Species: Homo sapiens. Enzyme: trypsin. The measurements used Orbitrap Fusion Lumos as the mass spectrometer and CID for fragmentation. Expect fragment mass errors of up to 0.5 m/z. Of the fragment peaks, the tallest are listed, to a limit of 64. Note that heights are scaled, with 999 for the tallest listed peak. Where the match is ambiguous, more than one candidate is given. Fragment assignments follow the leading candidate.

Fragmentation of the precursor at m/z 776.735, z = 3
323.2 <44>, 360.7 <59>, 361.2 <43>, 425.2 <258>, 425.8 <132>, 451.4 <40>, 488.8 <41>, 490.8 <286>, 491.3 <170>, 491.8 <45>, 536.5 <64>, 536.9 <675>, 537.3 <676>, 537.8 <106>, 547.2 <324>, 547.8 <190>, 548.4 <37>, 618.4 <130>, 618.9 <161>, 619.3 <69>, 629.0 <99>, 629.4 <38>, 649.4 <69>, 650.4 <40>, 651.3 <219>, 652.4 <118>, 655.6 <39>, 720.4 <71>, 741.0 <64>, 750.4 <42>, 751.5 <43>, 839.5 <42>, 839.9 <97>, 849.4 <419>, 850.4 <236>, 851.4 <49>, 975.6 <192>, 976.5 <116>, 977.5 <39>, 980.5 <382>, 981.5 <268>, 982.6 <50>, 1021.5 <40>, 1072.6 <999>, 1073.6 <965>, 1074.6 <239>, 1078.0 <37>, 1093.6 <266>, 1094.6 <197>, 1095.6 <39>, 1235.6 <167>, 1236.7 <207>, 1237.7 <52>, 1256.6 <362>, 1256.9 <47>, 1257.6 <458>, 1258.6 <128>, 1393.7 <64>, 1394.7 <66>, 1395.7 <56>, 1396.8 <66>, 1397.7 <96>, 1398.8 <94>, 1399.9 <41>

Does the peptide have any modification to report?
Yes - a TMTpro tag on the N-terminus.

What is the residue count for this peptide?
17 residues in total.

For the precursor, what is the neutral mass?
Using (m/z − 1.00728) × 3, the mass is 2327.183 Da.

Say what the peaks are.
425.2  y3
651.3  y5
750.4  y6
975.6  y8
1072.6  y9
536.9  y9(2+)
1235.6  y10
618.4  y10(2+)
649.4  b3
720.4  b4
849.4  b5
980.5  b6
490.8  b6(2+)
1093.6  b7
547.2  b7(2+)
1256.6  b8
629.0  b8(2+)
839.9  b12(2+)
1021.5  b15(2+)
1078.0  b16(2+)
652.4  y5 isotope
850.4  b5 isotope
976.5  y8 isotope
981.5  b6 isotope
1094.6  b7 isotope

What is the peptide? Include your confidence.
[+304.2071]-DTQAEMIYPPQVPEHLR (very high)

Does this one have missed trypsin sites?
It has none.

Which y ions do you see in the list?
y3, y5, y6, y8, y9 and y10.

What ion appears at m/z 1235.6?
For m/z 1235.6, the assignment is y10: the last 10 residues (YPPQVPEHLR), charge 1+.